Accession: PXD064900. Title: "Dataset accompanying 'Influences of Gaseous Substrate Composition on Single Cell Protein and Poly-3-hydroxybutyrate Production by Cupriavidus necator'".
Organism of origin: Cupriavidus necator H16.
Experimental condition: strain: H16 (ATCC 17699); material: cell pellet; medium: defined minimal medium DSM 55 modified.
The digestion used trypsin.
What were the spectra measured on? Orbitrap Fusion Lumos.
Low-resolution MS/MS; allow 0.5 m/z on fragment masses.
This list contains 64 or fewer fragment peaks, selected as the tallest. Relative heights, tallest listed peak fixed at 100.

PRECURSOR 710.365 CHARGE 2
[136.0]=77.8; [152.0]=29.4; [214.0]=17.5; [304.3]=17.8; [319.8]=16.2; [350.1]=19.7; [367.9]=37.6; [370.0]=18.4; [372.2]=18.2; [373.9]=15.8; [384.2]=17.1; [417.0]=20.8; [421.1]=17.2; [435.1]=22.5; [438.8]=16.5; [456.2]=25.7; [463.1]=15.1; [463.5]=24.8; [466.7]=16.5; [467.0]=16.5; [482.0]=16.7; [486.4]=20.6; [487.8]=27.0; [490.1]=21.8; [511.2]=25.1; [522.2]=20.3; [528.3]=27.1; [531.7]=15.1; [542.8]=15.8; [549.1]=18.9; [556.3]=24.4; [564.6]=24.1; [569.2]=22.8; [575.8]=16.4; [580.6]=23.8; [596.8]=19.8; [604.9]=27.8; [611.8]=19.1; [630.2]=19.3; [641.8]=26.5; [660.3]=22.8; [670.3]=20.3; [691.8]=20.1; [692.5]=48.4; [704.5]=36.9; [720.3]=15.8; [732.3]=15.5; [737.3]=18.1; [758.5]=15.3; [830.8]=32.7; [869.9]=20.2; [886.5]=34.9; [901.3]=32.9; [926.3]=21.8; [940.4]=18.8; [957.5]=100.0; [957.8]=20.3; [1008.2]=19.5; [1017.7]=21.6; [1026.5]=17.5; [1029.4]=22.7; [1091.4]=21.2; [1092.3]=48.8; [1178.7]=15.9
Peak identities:
  957.5 y9
  136.0 Y immonium
  886.5 y8
  350.1 b3
  630.2 y6
  758.5 y7
  463.1 b4
Match: EGYIAQQAAELAR
Confidence: high, 98%
Mods: none | Monoisotopic mass: 1418.7154 Da | Explained intensity: 18% | Bond coverage: 5 of 12 | Species: Cupriavidus necator | Observed mass: 1418.715 Da